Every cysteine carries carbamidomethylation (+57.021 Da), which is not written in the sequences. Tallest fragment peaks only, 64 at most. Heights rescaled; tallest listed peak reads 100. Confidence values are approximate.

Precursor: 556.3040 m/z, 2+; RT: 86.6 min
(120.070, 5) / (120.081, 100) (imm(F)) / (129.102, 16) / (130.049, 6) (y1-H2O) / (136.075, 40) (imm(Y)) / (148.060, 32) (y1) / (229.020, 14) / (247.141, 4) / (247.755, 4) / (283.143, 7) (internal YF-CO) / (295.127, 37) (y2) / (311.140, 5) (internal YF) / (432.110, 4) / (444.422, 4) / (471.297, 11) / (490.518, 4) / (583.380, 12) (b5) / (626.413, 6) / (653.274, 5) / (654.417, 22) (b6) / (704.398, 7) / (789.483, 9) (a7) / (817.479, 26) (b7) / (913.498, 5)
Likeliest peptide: KVELIAYFE
Estimated confidence: 99%
Not ruled out: n/a
Chemical formula: C54H82N10O15 | Calculated monoisotopic mass: 1110.5961 Da | Precursor mass error: -2.4 ppm | Intensity explained: 77% | Bond coverage: 4 of 8 | From protein: Methyl-CpG-binding protein 2 (MECP2, P51608) | Protein positions: 135-143 | Organism: Homo sapiens

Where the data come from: The sample originates from Homo sapiens. Sample details: material: frontal cortex; clinical group: Alzheimer's disease. Protease for the digest: Lys-N. Measured on Orbitrap Eclipse (HCD).